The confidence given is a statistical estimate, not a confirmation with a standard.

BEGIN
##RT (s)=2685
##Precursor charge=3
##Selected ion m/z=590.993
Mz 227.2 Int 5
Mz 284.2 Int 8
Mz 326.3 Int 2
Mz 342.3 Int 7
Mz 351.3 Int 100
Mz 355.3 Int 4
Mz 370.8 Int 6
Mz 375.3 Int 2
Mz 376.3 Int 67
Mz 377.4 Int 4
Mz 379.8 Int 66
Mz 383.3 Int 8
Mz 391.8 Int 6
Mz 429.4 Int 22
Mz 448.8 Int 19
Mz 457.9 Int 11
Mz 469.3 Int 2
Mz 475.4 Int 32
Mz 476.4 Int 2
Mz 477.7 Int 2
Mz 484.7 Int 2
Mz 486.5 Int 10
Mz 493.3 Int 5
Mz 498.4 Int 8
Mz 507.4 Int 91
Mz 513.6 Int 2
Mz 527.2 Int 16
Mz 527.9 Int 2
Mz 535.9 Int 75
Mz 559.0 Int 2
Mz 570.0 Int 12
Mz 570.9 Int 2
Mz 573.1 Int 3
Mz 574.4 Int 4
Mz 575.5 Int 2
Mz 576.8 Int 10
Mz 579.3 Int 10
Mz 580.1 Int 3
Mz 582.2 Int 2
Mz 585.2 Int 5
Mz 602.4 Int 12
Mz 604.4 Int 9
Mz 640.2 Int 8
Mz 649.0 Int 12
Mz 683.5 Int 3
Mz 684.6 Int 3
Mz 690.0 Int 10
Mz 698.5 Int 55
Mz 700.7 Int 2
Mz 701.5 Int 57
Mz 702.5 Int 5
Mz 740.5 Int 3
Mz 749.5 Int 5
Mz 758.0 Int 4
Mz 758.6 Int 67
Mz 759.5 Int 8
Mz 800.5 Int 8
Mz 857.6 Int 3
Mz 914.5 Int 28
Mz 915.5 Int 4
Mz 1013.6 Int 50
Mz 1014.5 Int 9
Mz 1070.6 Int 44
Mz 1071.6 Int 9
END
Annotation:
376.3 y1
475.4 y2
604.4 y3
701.5 y4
351.3 y4^2+
758.6 y5
379.8 y5^2+
857.6 y6
429.4 y6^2+
486.5 y7^2+
602.4 b3
800.5 b5
914.5 b6
457.9 b6^2+
1013.6 b7
507.4 b7^2+
1070.6 b8
535.9 b8^2+
649.0 b10^2+
698.5 b11^2+
683.5 y4-H2O
684.6 y4-NH3
740.5 y5-H2O
469.3 b2-H2O
448.8 b6-H2O^2+
498.4 b7-H2O^2+
574.4 a3
377.4 y1 M+1
476.4 y2 M+1
702.5 y4 M+1
759.5 y5 M+1
915.5 b6 M+1
1014.5 b7 M+1
1071.6 b8 M+1
Leading candidate: [+229.1629]-QEDPTNVGPEVK[+229.1629]
Match confidence: confident, 99%
Competing matches: -
Modified residues: a TMT 6/10/11-plex tag on the N-terminus and a TMT 6/10/11-plex tag on K12; Monoisotopic mass: 1769.9565 Da; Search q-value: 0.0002; From protein: Constitutive coactivator of peroxisome proliferator-activated receptor gamma (FAM120B, Q96EK7); Position in protein: 554-565; Protein's organism: Homo sapiens; Measured neutral mass: 1769.957 Da; Residues whose order the peaks leave open: Q1-D3, P4-T5

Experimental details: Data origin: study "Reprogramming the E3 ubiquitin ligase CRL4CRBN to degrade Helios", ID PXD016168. The sample originates from Homo sapiens. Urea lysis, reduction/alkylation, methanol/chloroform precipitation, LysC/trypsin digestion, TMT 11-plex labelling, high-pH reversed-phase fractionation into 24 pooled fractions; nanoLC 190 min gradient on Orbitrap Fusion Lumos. Conditions of this sample: run type: fraction series; strain: Jurkat; material: cells; health: T-cell acute lymphoblastic leukemia cell line; time: 4 hours; tmt channels: vehicle (DMSO) x3, ALV1 1 µM, ALV2 1 µM; fraction: 16. Proteolysis: trypsin. These are CID spectra acquired on Orbitrap Fusion Lumos. The fragment scans are low resolution (about ±0.5 m/z).